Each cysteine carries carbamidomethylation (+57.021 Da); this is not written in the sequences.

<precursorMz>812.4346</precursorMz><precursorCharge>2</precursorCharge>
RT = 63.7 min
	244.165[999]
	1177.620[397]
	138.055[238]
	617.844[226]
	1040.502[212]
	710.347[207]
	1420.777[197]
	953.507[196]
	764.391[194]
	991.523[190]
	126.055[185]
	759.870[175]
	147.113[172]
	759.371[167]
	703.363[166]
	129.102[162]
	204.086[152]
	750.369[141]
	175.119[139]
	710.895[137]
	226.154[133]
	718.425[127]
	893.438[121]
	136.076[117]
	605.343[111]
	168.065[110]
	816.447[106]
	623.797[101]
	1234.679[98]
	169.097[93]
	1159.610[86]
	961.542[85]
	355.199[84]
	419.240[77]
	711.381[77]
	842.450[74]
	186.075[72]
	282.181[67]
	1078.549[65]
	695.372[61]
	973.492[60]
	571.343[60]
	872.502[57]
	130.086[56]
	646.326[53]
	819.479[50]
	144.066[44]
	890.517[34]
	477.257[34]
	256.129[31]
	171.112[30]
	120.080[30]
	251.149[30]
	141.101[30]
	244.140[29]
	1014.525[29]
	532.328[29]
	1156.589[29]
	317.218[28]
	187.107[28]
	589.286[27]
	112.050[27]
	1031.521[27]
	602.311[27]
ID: VSPAIHITAATDPK with O-linked sugar of composition HexNAc1 (+203.079 Da) (unlocalised)
Confidence: 90%
Observed mass: 1622.855 Da
Peak annotations: 147.113: y1+, 244.165: y2+, 602.311: y6+, 703.363: y7+, 816.447: y8+, 953.507: y9+, 477.257: y9++, 1234.679: y12+, 617.844: y12++, 187.107: b2+, 355.199: b4+, 605.343: b6+, 718.425: b7+, 819.479: b8+, 890.517: b9+, 961.542: b10+, 1177.620: b12+, 129.102: y1-H2O+, 130.086: y1-NH3+, 226.154: y2-H2O+, 169.097: b2-H2O+, 872.502: b9-H2O+, 1159.610: b12-H2O+, 138.055: HexNAc fragment, 144.066: HexNAc fragment, 168.065: HexNAc-2H2O, 186.075: HexNAc-H2O, 204.086: HexNAc, 710.895: Y0++, 1420.777: Y0+, 251.149: int IH, 256.129: int SPA, 282.181: int PAI, 419.240: int PAIH, 532.328: int PAIHI

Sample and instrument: Organism: Mus musculus. Sample conditions: genotype: wild type. Proteins were cut into peptides with trypsin. Instrument: Q Exactive Plus; fragmentation: HCD.